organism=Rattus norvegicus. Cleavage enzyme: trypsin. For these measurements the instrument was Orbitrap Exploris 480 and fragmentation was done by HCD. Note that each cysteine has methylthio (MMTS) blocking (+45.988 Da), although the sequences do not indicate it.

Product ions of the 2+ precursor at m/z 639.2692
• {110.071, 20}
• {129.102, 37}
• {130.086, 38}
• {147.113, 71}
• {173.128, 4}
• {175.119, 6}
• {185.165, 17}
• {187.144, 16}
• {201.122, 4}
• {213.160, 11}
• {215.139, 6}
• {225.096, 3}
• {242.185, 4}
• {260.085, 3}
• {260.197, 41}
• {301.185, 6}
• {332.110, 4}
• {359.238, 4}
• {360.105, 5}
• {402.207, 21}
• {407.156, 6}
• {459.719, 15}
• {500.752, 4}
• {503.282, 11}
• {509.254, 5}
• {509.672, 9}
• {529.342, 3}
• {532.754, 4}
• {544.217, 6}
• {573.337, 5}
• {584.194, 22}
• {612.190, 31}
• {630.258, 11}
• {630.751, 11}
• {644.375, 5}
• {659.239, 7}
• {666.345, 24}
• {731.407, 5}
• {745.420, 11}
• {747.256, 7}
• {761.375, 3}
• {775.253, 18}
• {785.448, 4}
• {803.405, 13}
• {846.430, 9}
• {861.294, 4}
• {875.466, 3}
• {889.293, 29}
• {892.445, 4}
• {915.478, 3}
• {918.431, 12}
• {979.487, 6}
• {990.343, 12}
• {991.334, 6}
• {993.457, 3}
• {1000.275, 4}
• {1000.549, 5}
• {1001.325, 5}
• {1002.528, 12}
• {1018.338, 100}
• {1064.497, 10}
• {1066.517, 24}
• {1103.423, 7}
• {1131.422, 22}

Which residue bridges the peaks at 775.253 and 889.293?
The interval measures 114.040 and matches asparagine (N), residue mass 114.043.

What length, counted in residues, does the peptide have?
10 residues in total.

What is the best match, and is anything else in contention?
(-17.03)-QCVDHYNEIK
Assignment confidence: 99%

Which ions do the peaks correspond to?
imm(H) (110.071), y1-18 (129.102), y1-17 (130.086), y1 (147.113), y2-18 (242.185), y2 (260.197), a3 (332.110), b3 (360.105), y6(2+) (402.207), YNE internal (407.156), y7(2+) (459.719), y4 (503.282), y8(2+) (509.254), b8(2+) (509.672), HYNE internal (544.217), a5 (584.194), b5 (612.190), precursor-18(2+) (630.258), precursor-17(2+) (630.751), y5 (666.345), a6 (747.256), b6 (775.253), y6 (803.405), b7 (889.293), y7 (918.431), a8 (990.343), b8 (1018.338), a9 (1103.423), b9 (1131.422)
Probable second peptide in the scan: VLSSM(+15.99)TDAVLAR (2+), giving y1 (175.119), b2 (213.160), y3 (359.238), y5 (529.342), y6 (644.375), y7 (745.420), y9 (979.487), y10 (1066.517)